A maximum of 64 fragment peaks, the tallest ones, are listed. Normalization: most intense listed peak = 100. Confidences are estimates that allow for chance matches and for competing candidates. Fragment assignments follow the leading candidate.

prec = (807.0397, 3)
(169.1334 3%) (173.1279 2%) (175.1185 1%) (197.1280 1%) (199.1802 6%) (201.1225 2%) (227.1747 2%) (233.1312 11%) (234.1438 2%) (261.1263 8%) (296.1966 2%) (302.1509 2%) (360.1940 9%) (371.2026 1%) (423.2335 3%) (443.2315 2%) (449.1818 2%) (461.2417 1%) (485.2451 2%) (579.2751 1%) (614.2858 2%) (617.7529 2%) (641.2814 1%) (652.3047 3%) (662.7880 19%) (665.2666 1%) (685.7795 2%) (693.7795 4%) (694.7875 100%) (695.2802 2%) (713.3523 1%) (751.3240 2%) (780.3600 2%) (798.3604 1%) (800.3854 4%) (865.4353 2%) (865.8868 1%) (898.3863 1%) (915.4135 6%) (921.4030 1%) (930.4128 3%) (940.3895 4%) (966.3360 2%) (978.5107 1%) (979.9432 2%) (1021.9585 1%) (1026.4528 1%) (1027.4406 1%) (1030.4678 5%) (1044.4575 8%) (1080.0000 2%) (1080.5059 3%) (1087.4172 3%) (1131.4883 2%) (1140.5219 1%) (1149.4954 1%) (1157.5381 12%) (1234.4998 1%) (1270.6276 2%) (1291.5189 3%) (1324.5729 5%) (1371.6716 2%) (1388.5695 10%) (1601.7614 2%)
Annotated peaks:
b2-CH4SO	197.1280
a2	233.1312
y2	234.1438
b2	261.1263
b3-CH4SO	296.1966
b3	360.1940
y3	371.2026
b4-H2O	443.2315
b4	461.2417
y4	485.2451
y10 2+	579.2751
y5	614.2858
y6	713.3523
y7	800.3854
y15 2+	865.8868
y8-NH3	898.3863
y8	915.4135
y16-H2O 2+	921.4030
y16 2+	930.4128
y17 2+	979.9432
y18-NH3 2+	1021.9585
y9-H2O	1026.4528
y18 2+	1030.4678
y9	1044.4575
y19 2+	1080.0000
y19 2+ 13C	1080.5059
b10-H2O	1131.4883
y10-NH3	1140.5219
b10	1149.4954
y10	1157.5381
y11	1270.6276
y12	1371.6716
Match: M[+15.9949]LVTVEEDDTILEDSVENHSK (prob. 99%)
Calculated mass: 2418.1108 Da
Error: -5.6 ppm
Cleavages seen: 16 of 20
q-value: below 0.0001
Precursor neutral mass: 2418.097 Da
Further peaks fit a co-eluting peptide: IIPGFM[+15.9949]C[+57.0215]QGGDFTR, 2+, precursor 807.87. Ions: y1 175.1185, b2 227.1747, y3 423.2335, y6 652.3047, y7 780.3600, y8 940.3895, y10 1234.4998, y11 1291.5189, y12 1388.5695

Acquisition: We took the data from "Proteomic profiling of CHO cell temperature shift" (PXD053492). Organism of origin: Cricetulus griseus. Peptides were generated by digestion with trypsin. Tandem mass spectra were obtained on Orbitrap Eclipse by means of HCD fragmentation.